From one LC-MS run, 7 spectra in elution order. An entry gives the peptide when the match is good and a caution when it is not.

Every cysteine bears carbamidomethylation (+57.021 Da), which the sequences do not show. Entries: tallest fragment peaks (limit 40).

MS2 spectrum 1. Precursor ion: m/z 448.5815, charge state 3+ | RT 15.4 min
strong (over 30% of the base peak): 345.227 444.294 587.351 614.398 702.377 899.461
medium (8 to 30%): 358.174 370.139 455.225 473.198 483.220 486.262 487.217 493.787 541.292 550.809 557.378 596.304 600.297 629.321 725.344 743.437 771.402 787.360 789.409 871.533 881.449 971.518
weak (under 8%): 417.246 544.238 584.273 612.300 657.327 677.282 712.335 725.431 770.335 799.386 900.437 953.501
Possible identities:
- DKNDKEGIVLGR	50%
- DKNDKEGIVIGR	50%
Leucine and isoleucine cannot be told apart here.
Measured neutral mass: 1342.723 Da
Ion assignments, taking the likeliest candidate:
444.294: y4
614.398: y6
345.227: y3
743.437: y7
557.378: y5
787.360: b7
473.198: b4
550.809: y10(2+)
871.533: y8
493.787: y9(2+)
487.217: internal-NDKE
358.174: b3
725.431: y7-18
770.335: b7-17
900.437: b8
712.335: b6-18
584.273: b5-17

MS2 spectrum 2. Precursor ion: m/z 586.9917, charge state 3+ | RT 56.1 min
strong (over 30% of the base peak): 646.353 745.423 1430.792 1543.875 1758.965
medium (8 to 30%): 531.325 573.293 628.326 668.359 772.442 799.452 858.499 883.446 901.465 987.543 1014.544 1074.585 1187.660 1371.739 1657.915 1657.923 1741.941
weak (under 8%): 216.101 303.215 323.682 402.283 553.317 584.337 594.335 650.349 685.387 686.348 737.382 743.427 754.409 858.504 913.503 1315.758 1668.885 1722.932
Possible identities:
- TNIDKISELVDEVKR	99%
Molecular formula: C75H131N21O27 | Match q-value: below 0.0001 | Measured neutral mass: 1757.953 Da
Ion assignments:
646.353: y5
1758.965: p
745.423: y6
1430.792: y12
1543.875: y13
531.325: y4
1074.585: y9
901.465: b8
1657.915: y14
772.442: y13(2+)
1014.544: b9
668.359: b6-17
1187.660: y10
987.543: y8
883.446: b8-18
1315.758: y11
594.335: y10(2+)
858.504: y7
754.409: b7-18
685.387: b6
303.215: y2
323.682: y5(2+)
216.101: b2
402.283: y3

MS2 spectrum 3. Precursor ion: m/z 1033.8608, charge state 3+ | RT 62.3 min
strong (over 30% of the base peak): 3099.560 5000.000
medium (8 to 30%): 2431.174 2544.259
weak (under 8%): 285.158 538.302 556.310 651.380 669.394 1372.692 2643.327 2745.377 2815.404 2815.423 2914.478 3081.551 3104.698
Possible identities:
- NAVATVLPNIDHPEAFGQHTNAEVASQIR	60%
- another sequence or form	40%
Measured neutral mass: 3098.561 Da
Ion assignments:
3099.560: p
2431.174: y22
2544.259: y23
538.302: b6-18
669.394: b7
2815.404: y26
2914.478: y27
556.310: b6
2643.327: y24
285.158: b3
1372.692: y25(2+)
651.380: b7-18

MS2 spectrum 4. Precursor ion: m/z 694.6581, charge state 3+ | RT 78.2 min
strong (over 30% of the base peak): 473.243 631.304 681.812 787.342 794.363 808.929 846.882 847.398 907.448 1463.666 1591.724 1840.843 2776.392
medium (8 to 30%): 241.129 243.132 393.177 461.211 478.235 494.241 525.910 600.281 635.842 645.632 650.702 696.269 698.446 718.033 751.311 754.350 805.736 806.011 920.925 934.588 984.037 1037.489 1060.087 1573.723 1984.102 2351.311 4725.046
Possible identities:
- ELFTQTYYELYHSMTR	99%
Molecular formula: C95H136N22O29S | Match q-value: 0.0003 | Protein: Phosphodiesterase (EDS130_LOCUS30394, A0A815DQU0) | Measured neutral mass: 2080.952 Da
Ion assignments:
631.304: y5
1591.724: y12
1463.666: y11
681.812: y10(2+)
907.448: y7
794.363: y6
846.882: y13(2+)
473.243: b4-18
494.241: y4
1573.723: y12-18
600.281: y9(2+)
243.132: b2
393.177: internal-QTY

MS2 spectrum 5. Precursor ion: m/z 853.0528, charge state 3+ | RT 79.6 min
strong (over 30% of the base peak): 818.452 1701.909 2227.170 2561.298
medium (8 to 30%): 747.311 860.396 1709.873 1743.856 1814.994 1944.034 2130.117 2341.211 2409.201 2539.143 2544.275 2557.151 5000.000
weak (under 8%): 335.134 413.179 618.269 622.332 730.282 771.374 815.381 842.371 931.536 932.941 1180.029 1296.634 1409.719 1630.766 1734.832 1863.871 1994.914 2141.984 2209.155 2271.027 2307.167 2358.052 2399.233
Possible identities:
- QASEFMEPLDLFKGEPDESMEK	90%
Molecular formula: C111H169N25O40S2 | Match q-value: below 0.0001 | Measured neutral mass: 2556.137 Da
Ion assignments:
2557.151: p
2358.052: y20
1994.914: y17
1734.832: y15
2141.984: y18
1863.871: y16
2271.027: y19

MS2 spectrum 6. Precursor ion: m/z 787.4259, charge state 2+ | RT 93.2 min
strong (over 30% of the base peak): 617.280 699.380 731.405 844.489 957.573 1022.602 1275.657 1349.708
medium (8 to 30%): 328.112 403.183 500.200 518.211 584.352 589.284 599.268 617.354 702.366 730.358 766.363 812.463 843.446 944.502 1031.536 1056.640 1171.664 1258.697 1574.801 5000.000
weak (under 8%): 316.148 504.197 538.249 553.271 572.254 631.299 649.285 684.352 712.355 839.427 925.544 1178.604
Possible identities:
- [-17.0265]-QIPDDPLIDPLAAGR	90%
Molecular formula: C70H112N18O23 | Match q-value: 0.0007 | Measured neutral mass: 1572.837 Da
Ion assignments:
699.380: y7
1349.708: y13
1022.602: y10
584.352: y6
812.463: y8
649.285: b6
925.544: y9

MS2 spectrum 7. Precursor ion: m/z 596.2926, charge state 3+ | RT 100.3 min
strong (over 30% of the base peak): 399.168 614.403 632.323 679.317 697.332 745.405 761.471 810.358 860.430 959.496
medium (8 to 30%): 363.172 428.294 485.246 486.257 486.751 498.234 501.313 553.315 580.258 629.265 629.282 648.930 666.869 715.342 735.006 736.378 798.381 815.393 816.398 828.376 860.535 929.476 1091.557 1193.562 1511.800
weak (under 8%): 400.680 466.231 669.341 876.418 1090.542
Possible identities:
- QAPWDVMVDLFFYR	90%
Molecular formula: C86H119N19O21S | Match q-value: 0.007 | Measured neutral mass: 1785.856 Da
Ion assignments:
860.430: y6
399.168: internal-PWD
632.323: y4
745.405: y5
697.332: b6
959.496: y7
679.317: b6-18
810.358: b7-18
498.234: internal-PWDV
485.246: y3
580.258: b5-18
828.376: b7
1090.542: y8
669.341: a6

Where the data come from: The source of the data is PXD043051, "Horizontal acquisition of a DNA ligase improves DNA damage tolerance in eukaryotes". Sample from Adineta vaga. Bdelloid rotifer Adineta vaga was exposed to X-ray radiation and its soluble proteome was compared with non-irradiated animals at several times after irradiation. The aim was to find proteins induced by ionizing radiation, such as a horizontally acquired DNA ligase. The sample: material: whole animal soluble protein extract. Digest: trypsin. Mass spectrometer: timsTOF Pro.